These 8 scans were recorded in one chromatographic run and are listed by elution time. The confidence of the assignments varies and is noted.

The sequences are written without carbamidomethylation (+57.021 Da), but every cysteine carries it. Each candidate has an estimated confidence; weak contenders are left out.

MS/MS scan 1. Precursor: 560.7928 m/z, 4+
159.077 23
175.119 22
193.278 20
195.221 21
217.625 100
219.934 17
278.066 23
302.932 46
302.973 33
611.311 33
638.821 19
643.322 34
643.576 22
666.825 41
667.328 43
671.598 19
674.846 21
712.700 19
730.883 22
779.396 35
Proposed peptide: SALHSSVPKSTNDRDATPLSR at M+1
Confidence: 60%
Next best: -
Ions assigned:
159.077 23 b2
175.119 22 y1
193.278 20 ?
195.221 21 ?
217.625 100 ?
219.934 17 ?
278.066 23 ?
302.932 46 ?
302.973 33 ?
611.311 33 ?
638.821 19 ?
643.322 34 ?
643.576 22 ?
666.825 41 y12^2+
667.328 43 y12^2+ M+1
671.598 19 ?
674.846 21 ?
712.700 19 ?
730.883 22 y13^2+
779.396 35 b8

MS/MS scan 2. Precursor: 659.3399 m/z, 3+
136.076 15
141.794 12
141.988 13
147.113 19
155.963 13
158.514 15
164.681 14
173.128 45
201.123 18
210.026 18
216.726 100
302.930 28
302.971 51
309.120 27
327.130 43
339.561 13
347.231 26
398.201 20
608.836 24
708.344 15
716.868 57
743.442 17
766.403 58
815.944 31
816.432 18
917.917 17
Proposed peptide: ESQVVSENGQEKVVDLSK at M+1
Confidence: 90%
Next best: -
Monoisotopic mass: 1973.9906 Da | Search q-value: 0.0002 | Order not shown by the fragments: E1-Q3, S6-E7, N8-D15, L16-S17
Ions assigned:
136.076 15 ?
141.794 12 ?
141.988 13 ?
147.113 19 y1
155.963 13 ?
158.514 15 ?
164.681 14 ?
173.128 45 ?
201.123 18 ?
210.026 18 ?
216.726 100 ?
302.930 28 ?
302.971 51 ?
309.120 27 ?
327.130 43 b3-18
339.561 13 ?
347.231 26 y3
398.201 20 ?
608.836 24 y11^2+
708.344 15 y13-17^2+
716.868 57 y13^2+
743.442 17 ?
766.403 58 y14^2+
815.944 31 y15^2+
816.432 18 ?
917.917 17 ?

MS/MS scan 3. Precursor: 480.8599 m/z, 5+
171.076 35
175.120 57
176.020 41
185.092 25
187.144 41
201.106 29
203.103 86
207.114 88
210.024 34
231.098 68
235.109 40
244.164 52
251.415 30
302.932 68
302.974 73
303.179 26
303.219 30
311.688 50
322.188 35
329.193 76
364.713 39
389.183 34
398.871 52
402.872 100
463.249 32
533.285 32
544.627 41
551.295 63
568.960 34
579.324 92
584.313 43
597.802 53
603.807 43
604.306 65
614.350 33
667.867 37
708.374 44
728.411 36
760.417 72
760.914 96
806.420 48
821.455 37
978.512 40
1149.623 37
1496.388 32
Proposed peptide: ALHQTVTEANGKLSQLEFEKR at M+1
Confidence: 95%
Next best: -
Monoisotopic mass: 2398.2605 Da | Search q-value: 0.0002 | Order not shown by the fragments: A1-H3, Q4-T5, V6-E8, A9-N10, G11-K12, L13-Q15, F18-E19
Ions assigned:
171.076 35 ?
175.120 57 y1
176.020 41 ?
185.092 25 ?
187.144 41 ?
201.106 29 ?
203.103 86 ?
207.114 88 ?
210.024 34 ?
231.098 68 ?
235.109 40 ?
244.164 52 ?
251.415 30 ?
302.932 68 ?
302.974 73 ?
303.179 26 ?
303.219 30 y2
311.688 50 ?
322.188 35 b3
329.193 76 ?
364.713 39 ?
389.183 34 ?
398.871 52 ?
402.872 100 ?
463.249 32 ?
533.285 32 b5-18
544.627 41 ?
551.295 63 b5
568.960 34 ?
579.324 92 y4
584.313 43 ?
597.802 53 ?
603.807 43 ?
604.306 65 ?
614.350 33 ?
667.867 37 y11^2+
708.374 44 y5
728.411 36 ?
760.417 72 y13^2+
760.914 96 y13^2+ M+1
806.420 48 ?
821.455 37 y6
978.512 40 ?
1149.623 37 y9
1496.388 32 ?

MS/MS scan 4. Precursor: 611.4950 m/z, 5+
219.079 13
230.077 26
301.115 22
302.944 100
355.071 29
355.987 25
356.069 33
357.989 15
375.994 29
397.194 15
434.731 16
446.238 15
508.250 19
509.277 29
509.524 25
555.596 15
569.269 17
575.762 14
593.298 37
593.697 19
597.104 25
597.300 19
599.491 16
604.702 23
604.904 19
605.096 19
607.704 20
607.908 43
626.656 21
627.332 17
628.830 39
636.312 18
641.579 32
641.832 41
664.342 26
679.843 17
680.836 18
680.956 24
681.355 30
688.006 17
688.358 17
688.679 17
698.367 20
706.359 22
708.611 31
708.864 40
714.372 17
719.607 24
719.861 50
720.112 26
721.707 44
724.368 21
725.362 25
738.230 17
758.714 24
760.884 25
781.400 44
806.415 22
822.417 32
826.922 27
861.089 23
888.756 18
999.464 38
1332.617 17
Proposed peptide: AGGDATDSSQTALDNKASLLHSMPTHSSPR at M+1
Confidence: 90%
Next best: -
Monoisotopic mass: 3051.4316 Da | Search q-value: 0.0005 | Order not shown by the fragments: A1-D4, A5-D7, S8-Q10, T11-A12, D14-K16, S18-H21, S22-M23, P24-H26, S27-R30
Ions assigned:
219.079 13 ?
230.077 26 ?
301.115 22 b4
302.944 100 ?
355.071 29 ?
355.987 25 ?
356.069 33 ?
357.989 15 ?
375.994 29 ?
397.194 15 ?
434.731 16 ?
446.238 15 y4
508.250 19 ?
509.277 29 ?
509.524 25 ?
555.596 15 ?
569.269 17 ?
575.762 14 ?
593.298 37 ?
593.697 19 ?
597.104 25 ?
597.300 19 ?
599.491 16 ?
604.702 23 ?
604.904 19 ?
605.096 19 ?
607.704 20 ?
607.908 43 ?
626.656 21 y17^3+
627.332 17 ?
628.830 39 ?
636.312 18 ?
641.579 32 ?
641.832 41 ?
664.342 26 y18^3+
679.843 17 ?
680.836 18 ?
680.956 24 ?
681.355 30 ?
688.006 17 ?
688.358 17 ?
688.679 17 ?
698.367 20 ?
706.359 22 ?
708.611 31 ?
708.864 40 ?
714.372 17 ?
719.607 24 ?
719.861 50 ?
720.112 26 ?
721.707 44 y20^3+
724.368 21 ?
725.362 25 y13^2+
738.230 17 ?
758.714 24 ?
760.884 25 y14^2+
781.400 44 y7
806.415 22 ?
822.417 32 y23^3+
826.922 27 ?
861.089 23 ?
888.756 18 ?
999.464 38 y9
1332.617 17 y25-17^2+

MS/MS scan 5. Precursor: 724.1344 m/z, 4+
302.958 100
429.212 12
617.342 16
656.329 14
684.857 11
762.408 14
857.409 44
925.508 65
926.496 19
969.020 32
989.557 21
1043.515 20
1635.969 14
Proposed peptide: SVRPTDSNVSPAISIHEIGAVGATKTER at M+1
Confidence: 90%
Next best: -
Monoisotopic mass: 2891.5101 Da | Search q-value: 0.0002 | Order not shown by the fragments: S1-D6, S7-N8, P11-I15, H16-I18, G19-V21, G22-R28
Ions assigned:
302.958 100 ?
429.212 12 b8^2+
617.342 16 y18^3+
656.329 14 b6
684.857 11 y13^2+
762.408 14 y7
857.409 44 b8
925.508 65 y18^2+
926.496 19 ?
969.020 32 y19^2+
989.557 21 y10
1043.515 20 b10
1635.969 14 ?

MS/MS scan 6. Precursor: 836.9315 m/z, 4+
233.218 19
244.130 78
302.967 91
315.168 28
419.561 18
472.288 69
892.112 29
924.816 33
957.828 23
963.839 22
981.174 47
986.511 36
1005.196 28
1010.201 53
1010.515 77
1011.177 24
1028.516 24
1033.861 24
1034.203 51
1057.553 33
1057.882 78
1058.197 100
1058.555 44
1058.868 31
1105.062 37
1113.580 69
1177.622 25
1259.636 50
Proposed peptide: TAAAAADVNGFKPLSGNEQLKNNGNSTSLPLSR at M+2
Confidence: 50%
Next best: TAAAAADVN[Deamidated]GFKPLSGNEQLKNNGNSTSLPLSR at M+1, probability 40%
Deamidation and a 13C precursor both add about 1 Da.
Ions assigned, taking the likeliest candidate:
233.218 19 ?
244.130 78 b3
302.967 91 ?
315.168 28 b4
419.561 18 ?
472.288 69 y4
892.112 29 ?
924.816 33 ?
957.828 23 b29^3+
963.839 22 ?
981.174 47 ?
986.511 36 y28^3+
1005.196 28 ?
1010.201 53 y29^3+
1010.515 77 ?
1011.177 24 ?
1028.516 24 ?
1033.861 24 y30^3+
1034.203 51 y30^3+ M+1
1057.553 33 y31^3+
1057.882 78 y31^3+ M+1
1058.197 100 ?
1058.555 44 ?
1058.868 31 ?
1105.062 37 y21-17^2+
1113.580 69 y21^2+
1177.622 25 y22^2+
1259.636 50 y12

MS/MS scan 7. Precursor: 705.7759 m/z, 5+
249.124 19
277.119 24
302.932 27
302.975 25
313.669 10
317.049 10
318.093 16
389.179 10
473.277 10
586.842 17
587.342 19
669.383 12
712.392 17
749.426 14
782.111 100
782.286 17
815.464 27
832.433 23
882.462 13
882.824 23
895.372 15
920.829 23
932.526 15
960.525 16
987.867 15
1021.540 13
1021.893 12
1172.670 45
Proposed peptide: SVFETSLDSDVPLQAATHKPEVIVKETWLQR at M+1
Confidence: 90%
Next best: -
Monoisotopic mass: 3522.8358 Da | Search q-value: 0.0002 | Order not shown by the fragments: S1-L7, D8-V11, P12-Q14, T17-K19, P20-V22, I23-V24, E26-R31
Ions assigned:
249.124 19 internal-FE-28
277.119 24 internal-FE
302.932 27 ?
302.975 25 ?
313.669 10 ?
317.049 10 ?
318.093 16 internal-DSD
389.179 10 ?
473.277 10 ?
586.842 17 y9^2+
587.342 19 y9^2+ M+1
669.383 12 y17^3+
712.392 17 ?
749.426 14 y12^2+
782.111 100 y20^3+
782.286 17 ?
815.464 27 ?
832.433 23 y6
882.462 13 ?
882.824 23 ?
895.372 15 ?
920.829 23 y24^3+
932.526 15 y15^2+
960.525 16 y7
987.867 15 ?
1021.540 13 ?
1021.893 12 ?
1172.670 45 y9

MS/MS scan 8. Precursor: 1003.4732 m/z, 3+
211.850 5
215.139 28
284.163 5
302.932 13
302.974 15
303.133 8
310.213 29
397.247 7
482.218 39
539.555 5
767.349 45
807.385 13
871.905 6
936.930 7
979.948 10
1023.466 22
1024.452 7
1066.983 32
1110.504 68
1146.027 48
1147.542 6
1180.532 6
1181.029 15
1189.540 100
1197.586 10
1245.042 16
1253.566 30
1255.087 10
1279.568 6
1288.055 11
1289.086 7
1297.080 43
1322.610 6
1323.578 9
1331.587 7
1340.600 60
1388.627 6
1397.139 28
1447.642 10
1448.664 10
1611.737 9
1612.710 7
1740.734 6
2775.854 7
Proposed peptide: ITLSSQSASSSSEEGYLERIDGLDFCR at M+1
Confidence: 99%
Next best: -
Monoisotopic mass: 3006.3877 Da | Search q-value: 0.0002 | Order not shown by the fragments: S12-E13, G15-D21, G22-D24, F25-R27
Ions assigned:
211.850 5 ?
215.139 28 b2
284.163 5 ?
302.932 13 ?
302.974 15 ?
303.133 8 ?
310.213 29 b3-18
397.247 7 b4-18
482.218 39 y3
539.555 5 ?
767.349 45 y6
807.385 13 y13^2+
871.905 6 y14^2+
936.930 7 ?
979.948 10 y16^2+
1023.466 22 y17^2+
1024.452 7 ?
1066.983 32 y18^2+
1110.504 68 y19^2+
1146.027 48 y20^2+
1147.542 6 ?
1180.532 6 y21-18^2+
1181.029 15 y21-17^2+
1189.540 100 y21^2+
1197.586 10 b23-17^2+
1245.042 16 y22-17^2+
1253.566 30 y22^2+
1255.087 10 b24-17^2+
1279.568 6 ?
1288.055 11 y23-18^2+
1289.086 7 ?
1297.080 43 y23^2+
1322.610 6 ?
1323.578 9 ?
1331.587 7 y24-18^2+
1340.600 60 y24^2+
1388.627 6 y25-17^2+
1397.139 28 y25^2+
1447.642 10 y26^2+
1448.664 10 ?
1611.737 9 ?
1612.710 7 ?
1740.734 6 ?
2775.854 7 ?

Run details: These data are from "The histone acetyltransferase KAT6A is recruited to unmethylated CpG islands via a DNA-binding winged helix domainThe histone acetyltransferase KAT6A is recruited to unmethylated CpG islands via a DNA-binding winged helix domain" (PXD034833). This sample is of Homo sapiens origin. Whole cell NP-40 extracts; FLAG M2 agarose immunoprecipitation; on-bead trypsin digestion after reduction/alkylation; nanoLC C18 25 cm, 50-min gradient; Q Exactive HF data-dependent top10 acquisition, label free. Digestion: trypsin. MS/MS on Q Exactive HF, fragmentation by HCD.